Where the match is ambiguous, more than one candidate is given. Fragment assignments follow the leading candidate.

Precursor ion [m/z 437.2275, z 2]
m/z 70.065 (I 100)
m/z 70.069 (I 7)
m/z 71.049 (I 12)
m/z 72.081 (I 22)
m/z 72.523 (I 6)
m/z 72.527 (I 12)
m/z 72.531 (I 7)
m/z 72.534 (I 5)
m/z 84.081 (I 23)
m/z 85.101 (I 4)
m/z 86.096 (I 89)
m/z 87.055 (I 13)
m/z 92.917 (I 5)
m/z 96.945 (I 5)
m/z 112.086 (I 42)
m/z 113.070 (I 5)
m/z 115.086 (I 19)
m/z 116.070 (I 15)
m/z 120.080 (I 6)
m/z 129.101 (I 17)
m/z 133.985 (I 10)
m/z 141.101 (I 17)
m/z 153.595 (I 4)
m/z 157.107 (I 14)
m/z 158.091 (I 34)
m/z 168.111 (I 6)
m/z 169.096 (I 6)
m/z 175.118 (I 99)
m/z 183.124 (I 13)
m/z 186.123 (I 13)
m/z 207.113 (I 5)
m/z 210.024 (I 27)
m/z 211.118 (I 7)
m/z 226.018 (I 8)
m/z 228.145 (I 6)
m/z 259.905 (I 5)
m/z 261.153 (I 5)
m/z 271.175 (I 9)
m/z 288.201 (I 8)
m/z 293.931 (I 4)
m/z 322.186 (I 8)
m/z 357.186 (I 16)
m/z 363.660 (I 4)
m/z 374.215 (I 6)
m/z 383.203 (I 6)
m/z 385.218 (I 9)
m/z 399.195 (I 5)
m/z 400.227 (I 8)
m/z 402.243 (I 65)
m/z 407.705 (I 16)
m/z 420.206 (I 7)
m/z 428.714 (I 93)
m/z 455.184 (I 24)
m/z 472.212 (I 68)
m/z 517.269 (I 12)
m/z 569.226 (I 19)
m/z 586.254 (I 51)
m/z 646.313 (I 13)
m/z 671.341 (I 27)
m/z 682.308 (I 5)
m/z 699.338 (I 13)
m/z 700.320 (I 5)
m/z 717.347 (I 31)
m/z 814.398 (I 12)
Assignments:
  175.118 y1
  288.201 y2
  402.243 y3
  517.269 y4
  646.313 y5
  717.347 y6
  228.145 b2
  357.186 b3
  472.212 b4
  586.254 b5
  699.338 b6
  157.107 y1-H2O
  158.091 y1-NH3
  271.175 y2-NH3
  385.218 y3-NH3
  700.320 y6-NH3
  211.118 b2-NH3
  455.184 b4-NH3
  569.226 b5-NH3
  682.308 b6-NH3
  671.341 a6
  428.714 precursor-NH3^2
  86.096 imm L/I
  87.055 imm N
  112.086 imm R-NH3
Match: RAEDNLR [confident, 99%]
Monoisotopic mass: 872.4464 Da; Share of listed intensity explained: 62%; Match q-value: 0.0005; From protein: YtxH domain-containing protein (NITMOv2_3430, A0A0K2GGS7); Location: 53-59; Species: Nitrospira moscoviensis; Measured neutral mass: 872.440 Da

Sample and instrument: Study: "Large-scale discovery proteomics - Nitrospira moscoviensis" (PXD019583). Sample: Nitrospira moscoviensis. The sample: run type: fraction series; strain: M-1; genome: NZ_CP011801.1; material: cells; medium: NOB mineral salts medium with nitrite; setting: membrane bioreactor, steady state; extract: soluble protein fraction, high pH reversed-phase fractionated; fraction: high pH fraction 1. The digesting enzyme was trypsin. Data were collected on Q Exactive.